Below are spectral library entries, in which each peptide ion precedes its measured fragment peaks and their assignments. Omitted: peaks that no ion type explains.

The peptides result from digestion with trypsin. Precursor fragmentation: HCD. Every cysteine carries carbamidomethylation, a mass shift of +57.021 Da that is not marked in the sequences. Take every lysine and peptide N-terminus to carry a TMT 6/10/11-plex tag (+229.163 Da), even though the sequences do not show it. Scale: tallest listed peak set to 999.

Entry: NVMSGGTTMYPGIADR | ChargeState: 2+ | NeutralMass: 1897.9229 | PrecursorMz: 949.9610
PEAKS
* mz 112.086 intensity 79 "R-NH3 immonium"
* mz 136.075 intensity 189 "Y immonium"
* mz 155.080 intensity 230 "internal PG"
* mz 158.091 intensity 111 "y1-NH3"
* mz 175.118 intensity 918 "y1"
* mz 230.169 intensity 762 "whole tag"
* mz 268.164 intensity 165 "internal PGI"
* mz 273.118 intensity 83 "y2-NH3"
* mz 290.144 intensity 52 "y2"
* mz 316.216 intensity 266 "a1"
* mz 318.143 intensity 58 "internal YPG"
* mz 339.201 intensity 98 "internal PGIA"
* mz 344.154 intensity 70 "y3-NH3"
* mz 344.211 intensity 999 "b1"
* mz 361.181 intensity 64 "y3"
* mz 415.284 intensity 417 "a2"
* mz 443.279 intensity 508 "b2"
* mz 454.227 intensity 139 "internal PGIAD"
* mz 546.323 intensity 65 "a3"
* mz 574.318 intensity 322 "b3"
* mz 611.310 intensity 239 "y6-NH3"
* mz 628.337 intensity 385 "y6"
* mz 633.355 intensity 58 "a4"
* mz 661.349 intensity 164 "b4"
* mz 718.370 intensity 98 "b5"
* mz 774.372 intensity 72 "y7-NH3"
* mz 775.391 intensity 150 "b6"
* mz 791.399 intensity 146 "y7"
* mz 848.446 intensity 69 "a7"
* mz 858.428 intensity 58 "b7-H2O"
* mz 876.438 intensity 197 "b7"
* mz 922.437 intensity 109 "y8"
* mz 941.449 intensity 58 "parent-NH3²⁺"
* mz 959.474 intensity 171 "b8-H2O"
* mz 977.484 intensity 364 "b8"
* mz 1023.485 intensity 94 "y9"
* mz 1080.529 intensity 80 "a9"
* mz 1090.514 intensity 79 "b9-H2O"
* mz 1108.525 intensity 244 "b9"
* mz 1181.553 intensity 83 "y11"
* mz 1238.574 intensity 188 "y12"
* mz 1243.592 intensity 71 "a10"
* mz 1271.586 intensity 133 "b10"
* mz 1325.605 intensity 333 "y13"
* mz 1456.644 intensity 345 "y14"
* mz 1555.712 intensity 146 "y15"
Certainty: 99%

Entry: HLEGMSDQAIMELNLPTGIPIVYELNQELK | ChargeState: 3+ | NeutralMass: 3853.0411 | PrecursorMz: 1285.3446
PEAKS
* mz 183.148 intensity 187 "internal LP-CO"
* mz 199.106 intensity 77 "internal PT"
* mz 211.143 intensity 185 "internal LP"
* mz 228.133 intensity 74 "internal LN"
* mz 230.169 intensity 377 "whole tag"
* mz 238.117 intensity 141 "internal PTG-H2O"
* mz 256.128 intensity 178 "internal PTG"
* mz 261.089 intensity 154 "internal ME"
* mz 310.210 intensity 132 "internal PIV"
* mz 341.216 intensity 223 "internal LNL"
* mz 367.227 intensity 145 "b1"
* mz 369.211 intensity 110 "internal LPTG"
* mz 374.172 intensity 82 "internal IME"
* mz 376.273 intensity 467 "y1"
* mz 480.310 intensity 136 "b2"
* mz 489.356 intensity 183 "y2"
* mz 500.239 intensity 122 "b7²⁺"
* mz 564.267 intensity 555 "b8²⁺"
* mz 590.780 intensity 84 "b9-H2O²⁺"
* mz 599.785 intensity 999 "b9²⁺"
* mz 602.311 intensity 68 "internal PIVYE"
* mz 609.351 intensity 162 "b3"
* mz 618.398 intensity 132 "y3"
* mz 656.327 intensity 235 "b10²⁺"
* mz 666.372 intensity 97 "b4"
* mz 746.455 intensity 120 "y4"
* mz 786.367 intensity 92 "b12²⁺"
* mz 786.869 intensity 129 "b12²⁺ iso1"
* mz 797.411 intensity 135 "b5"
* mz 860.497 intensity 193 "y5"
* mz 884.442 intensity 65 "b6"
* mz 973.581 intensity 160 "y6"
* mz 999.468 intensity 275 "b7"
* mz 1102.622 intensity 112 "y7"
* mz 1127.526 intensity 169 "b8"
* mz 1198.563 intensity 392 "b9"
* mz 1265.685 intensity 148 "y8"
* mz 1311.646 intensity 218 "b10"
* mz 1312.649 intensity 231 "b10 iso1"
* mz 1364.752 intensity 78 "y9"
* mz 1365.755 intensity 88 "y9 iso1"
* mz 1574.887 intensity 288 "y11"
* mz 1575.890 intensity 383 "y11 iso1"
Certainty: 99%